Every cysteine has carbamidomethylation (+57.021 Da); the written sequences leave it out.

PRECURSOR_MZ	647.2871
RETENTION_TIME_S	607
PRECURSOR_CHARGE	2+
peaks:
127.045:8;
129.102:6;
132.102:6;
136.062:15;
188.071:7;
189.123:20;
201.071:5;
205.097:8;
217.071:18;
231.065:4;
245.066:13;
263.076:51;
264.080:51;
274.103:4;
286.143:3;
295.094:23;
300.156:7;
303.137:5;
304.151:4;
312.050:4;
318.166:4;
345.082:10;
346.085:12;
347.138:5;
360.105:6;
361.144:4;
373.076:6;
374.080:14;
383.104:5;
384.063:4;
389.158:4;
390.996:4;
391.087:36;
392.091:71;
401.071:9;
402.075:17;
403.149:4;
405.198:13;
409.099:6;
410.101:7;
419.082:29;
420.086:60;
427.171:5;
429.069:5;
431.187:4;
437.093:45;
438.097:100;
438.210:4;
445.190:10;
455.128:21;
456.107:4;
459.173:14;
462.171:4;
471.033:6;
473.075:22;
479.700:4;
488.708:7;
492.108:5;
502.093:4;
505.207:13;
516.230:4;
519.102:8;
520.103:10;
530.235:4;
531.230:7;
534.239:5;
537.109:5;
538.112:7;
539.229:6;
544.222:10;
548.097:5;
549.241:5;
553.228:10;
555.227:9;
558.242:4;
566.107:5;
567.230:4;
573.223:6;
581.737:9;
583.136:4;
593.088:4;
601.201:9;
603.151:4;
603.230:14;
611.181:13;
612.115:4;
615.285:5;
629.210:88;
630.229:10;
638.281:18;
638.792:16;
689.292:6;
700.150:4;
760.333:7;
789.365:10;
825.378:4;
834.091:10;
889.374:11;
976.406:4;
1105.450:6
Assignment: M(ox)KNDPSAESEGL
Chance of being right: 99%
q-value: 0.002
Source protein: Corrinoid adenosyltransferase MMAB (MMAB, Q96EY8)
Protein positions: 239-250
Observed mass: 1292.560 Da
Order not shown by the fragments: M1-D4, P5-S6
Marked peaks: [(132.102, "y1"), (189.123, "y2"), (300.156, "y3-18"), (318.166, "y3"), (405.198, "y4"), (445.190, "b8^2"), (479.700, "b9-18^2"), (488.708, "b9^2"), (505.207, "b4"), (516.230, "y5-18"), (534.239, "y5"), (544.222, "b10-18^2"), (553.228, "b10^2"), (573.223, "b11-17^2"), (581.737, "b11^2"), (615.285, "prec-64^2"), (638.281, "prec-18^2"), (638.792, "prec-18^2 isotope"), (689.292, "b6"), (760.333, "b7"), (789.365, "y8"), (825.378, "b8-64"), (889.374, "b8"), (976.406, "b9"), (1105.450, "b10")]

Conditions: Species of origin: Homo sapiens. The sample: strain: A375; material: melanoma cells; extract: MHC class I immunopeptides (mild acid elution); method: Orbitrap Astral, data dependent acquisition. The experiment did not involve protease digestion of the sample. The data were collected using HCD fragmentation.